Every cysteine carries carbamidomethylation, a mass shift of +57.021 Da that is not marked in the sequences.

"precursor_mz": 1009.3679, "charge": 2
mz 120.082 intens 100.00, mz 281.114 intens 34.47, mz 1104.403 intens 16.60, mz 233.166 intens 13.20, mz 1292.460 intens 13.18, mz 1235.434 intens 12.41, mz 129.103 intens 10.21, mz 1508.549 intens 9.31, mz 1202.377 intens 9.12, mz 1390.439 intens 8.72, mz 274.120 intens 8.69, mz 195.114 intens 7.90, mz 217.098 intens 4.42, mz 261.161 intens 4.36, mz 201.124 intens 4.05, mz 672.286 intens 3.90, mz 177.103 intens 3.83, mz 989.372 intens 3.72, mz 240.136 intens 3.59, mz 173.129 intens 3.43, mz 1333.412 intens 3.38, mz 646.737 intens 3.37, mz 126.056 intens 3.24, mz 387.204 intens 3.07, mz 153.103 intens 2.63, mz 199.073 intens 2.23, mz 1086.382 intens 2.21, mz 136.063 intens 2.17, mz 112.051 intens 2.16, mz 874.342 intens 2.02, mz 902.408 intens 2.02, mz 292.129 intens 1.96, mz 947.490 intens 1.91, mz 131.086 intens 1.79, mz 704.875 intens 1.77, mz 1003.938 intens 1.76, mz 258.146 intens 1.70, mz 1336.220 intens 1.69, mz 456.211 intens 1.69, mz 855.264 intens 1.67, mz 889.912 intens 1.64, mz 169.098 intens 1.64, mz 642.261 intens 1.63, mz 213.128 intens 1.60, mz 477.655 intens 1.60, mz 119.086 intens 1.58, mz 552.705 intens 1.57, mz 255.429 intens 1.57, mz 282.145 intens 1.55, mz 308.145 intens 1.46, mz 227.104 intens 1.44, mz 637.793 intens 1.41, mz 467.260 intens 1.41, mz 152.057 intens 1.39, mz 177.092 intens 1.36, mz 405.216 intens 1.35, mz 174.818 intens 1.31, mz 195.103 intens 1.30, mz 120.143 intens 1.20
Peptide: KES[Phospho]ESESDDDMGFSLFD (confidence 40%) or KESES[Phospho]ESDDDMGFSLFD (confidence 30%) or KESESES[Phospho]DDDMGFSLFD (confidence 30%)
The peaks do not settle the modification site.
Protein: Large ribosomal subunit protein P1 (A0A913Y023)
Organism: Exaiptasia diaphana
Measured neutral mass: 2016.721 Da
Ion assignments (top candidate):
- 281.114: y2
- 258.146: b2
- 1202.377: b10
- 1333.412: b11
- 1390.439: b12
- 240.136: b2-H2O
- 456.211: b4-H3PO4
- 672.286: b6-H3PO4
- 874.342: b8-H3PO4
- 477.655: b8-H2O²⁺
- 989.372: b9-H3PO4
- 1104.403: b10-H3PO4
- 552.705: b10-H3PO4²⁺
- 1235.434: b11-H3PO4
- 1292.460: b12-H3PO4
- 646.737: b12-H3PO4²⁺
- 173.129: int SL-CO
- 201.124: int SL
- 233.166: int LF-CO
- 261.161: int LF
- 274.120: int GFS-H2O
- 292.129: int GFS
- 405.216: int GFSL
- 120.082: imm F

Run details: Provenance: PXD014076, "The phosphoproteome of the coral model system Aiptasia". The biological source of the sample is Exaiptasia diaphana. Sample conditions: material: whole anemones; extract: TiO2 phosphopeptide enrichment after high pH fractionation. Enzyme: trypsin. Where isotope peaks gave a fragment's charge, it was converted to its singly charged m/z.